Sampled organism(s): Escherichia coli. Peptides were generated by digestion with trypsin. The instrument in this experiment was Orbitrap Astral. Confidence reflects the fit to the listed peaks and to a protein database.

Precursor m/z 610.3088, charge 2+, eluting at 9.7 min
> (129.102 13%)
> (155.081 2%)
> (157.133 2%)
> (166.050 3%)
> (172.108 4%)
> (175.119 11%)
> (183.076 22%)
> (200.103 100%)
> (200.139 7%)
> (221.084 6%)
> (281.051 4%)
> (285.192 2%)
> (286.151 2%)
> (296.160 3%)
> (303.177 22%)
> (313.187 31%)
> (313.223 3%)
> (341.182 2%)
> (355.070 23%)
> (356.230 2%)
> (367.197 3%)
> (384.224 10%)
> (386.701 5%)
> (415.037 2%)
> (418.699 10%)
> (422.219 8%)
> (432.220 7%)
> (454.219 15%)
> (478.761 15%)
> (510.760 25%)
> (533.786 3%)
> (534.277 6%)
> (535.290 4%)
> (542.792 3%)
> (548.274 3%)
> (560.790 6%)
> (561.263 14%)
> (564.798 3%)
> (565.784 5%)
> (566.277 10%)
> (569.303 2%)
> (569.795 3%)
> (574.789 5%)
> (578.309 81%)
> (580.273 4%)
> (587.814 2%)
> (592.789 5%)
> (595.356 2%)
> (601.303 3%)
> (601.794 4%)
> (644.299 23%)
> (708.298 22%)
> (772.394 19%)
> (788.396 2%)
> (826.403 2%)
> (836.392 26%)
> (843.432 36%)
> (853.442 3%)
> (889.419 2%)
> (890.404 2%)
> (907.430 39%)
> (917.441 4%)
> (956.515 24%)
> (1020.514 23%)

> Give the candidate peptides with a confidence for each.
{"AQIAKM[Oxidation]EEQR": "very high, 99%"}

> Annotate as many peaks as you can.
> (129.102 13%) [none]
> (155.081 2%) [none]
> (157.133 2%) [none]
> (166.050 3%) [none]
> (172.108 4%) [a_2]
> (175.119 11%) [y_1]
> (183.076 22%) [b_2-NH3]
> (200.103 100%) [b_2]
> (200.139 7%) [internal-AK]
> (221.084 6%) [none]
> (281.051 4%) [none]
> (285.192 2%) [a_3]
> (286.151 2%) [y_2-NH3]
> (296.160 3%) [b_3-NH3]
> (303.177 22%) [y_2]
> (313.187 31%) [b_3]
> (313.223 3%) [internal-IAK]
> (341.182 2%) [none]
> (355.070 23%) [none]
> (356.230 2%) [a_4]
> (367.197 3%) [b_4-NH3]
> (384.224 10%) [b_4]
> (386.701 5%) [y_6-CH4SO 2+]
> (415.037 2%) [none]
> (418.699 10%) [y_6 2+]
> (422.219 8%) [y_7-CH4SO 2+]
> (432.220 7%) [y_3]
> (454.219 15%) [y_7 2+]
> (478.761 15%) [y_8-CH4SO 2+]
> (510.760 25%) [y_8 2+]
> (533.786 3%) [none]
> (534.277 6%) [none]
> (535.290 4%) [none]
> (542.792 3%) [y_9-CH4SO 2+]
> (548.274 3%) [none]
> (560.790 6%) [none]
> (561.263 14%) [y_4]
> (564.798 3%) [none]
> (565.784 5%) [y_9-H2O 2+]
> (566.277 10%) [y_9-NH3 2+]
> (569.303 2%) [none]
> (569.795 3%) [none]
> (574.789 5%) [y_9 2+]
> (578.309 81%) [parent-CH4SO 2+]
> (580.273 4%) [none]
> (587.814 2%) [none]
> (592.789 5%) [none]
> (595.356 2%) [b_6-CH4SO]
> (601.303 3%) [parent-H2O 2+]
> (601.794 4%) [parent-NH3 2+]
> (644.299 23%) [y_5-CH4SO]
> (708.298 22%) [y_5]
> (772.394 19%) [y_6-CH4SO]
> (788.396 2%) [b_7]
> (826.403 2%) [none]
> (836.392 26%) [y_6]
> (843.432 36%) [y_7-CH4SO]
> (853.442 3%) [b_8-CH4SO]
> (889.419 2%) [y_7-H2O]
> (890.404 2%) [y_7-NH3]
> (907.430 39%) [y_7]
> (917.441 4%) [b_8]
> (956.515 24%) [y_8-CH4SO]
> (1020.514 23%) [y_8]

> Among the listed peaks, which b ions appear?
b2, b3, b4, b7 and b8.

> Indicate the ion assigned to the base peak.
Peak at m/z 200.103, assigned b_2: the first 2 residues (AQ), charge 1+.